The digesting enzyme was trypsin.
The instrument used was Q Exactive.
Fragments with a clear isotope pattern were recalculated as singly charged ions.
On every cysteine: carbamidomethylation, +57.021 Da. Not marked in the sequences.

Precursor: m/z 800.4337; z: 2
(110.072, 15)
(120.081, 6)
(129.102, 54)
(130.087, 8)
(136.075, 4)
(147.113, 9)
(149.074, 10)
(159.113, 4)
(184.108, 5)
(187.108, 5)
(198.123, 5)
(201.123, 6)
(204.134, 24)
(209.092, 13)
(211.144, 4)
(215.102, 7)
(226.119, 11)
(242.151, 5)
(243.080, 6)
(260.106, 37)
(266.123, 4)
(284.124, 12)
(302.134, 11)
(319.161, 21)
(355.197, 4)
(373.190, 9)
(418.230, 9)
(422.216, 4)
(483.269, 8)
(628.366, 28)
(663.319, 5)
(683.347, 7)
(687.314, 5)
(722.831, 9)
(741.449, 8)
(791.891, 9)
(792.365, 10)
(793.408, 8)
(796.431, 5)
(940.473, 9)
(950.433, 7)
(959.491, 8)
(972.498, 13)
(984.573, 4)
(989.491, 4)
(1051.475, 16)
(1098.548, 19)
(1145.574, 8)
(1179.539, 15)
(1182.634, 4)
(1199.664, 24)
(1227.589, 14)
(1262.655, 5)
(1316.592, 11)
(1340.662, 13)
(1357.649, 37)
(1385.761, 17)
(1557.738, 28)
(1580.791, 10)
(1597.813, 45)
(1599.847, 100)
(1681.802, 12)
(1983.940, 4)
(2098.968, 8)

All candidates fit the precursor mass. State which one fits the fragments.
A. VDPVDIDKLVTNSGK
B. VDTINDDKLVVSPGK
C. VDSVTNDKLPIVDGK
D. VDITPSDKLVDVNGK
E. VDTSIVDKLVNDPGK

C: VDSVTNDKLPIVDGK.

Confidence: high, 99%
Fragment matches: y(1) (147.113), y(2) (204.134), y(3) (319.161), y(4) (418.230), y(6) (628.366), y(7) (741.449), y(9) (984.573), y(11) (1199.664), y(13) (1385.761), b(2) (215.102), b(3) (302.134), b(9) (972.498), b(11) (1182.634), y(1)-H2O (129.102), y(1)-NH3 (130.087), b(3)-H2O (284.124), a(2) (187.108), parent (1599.847)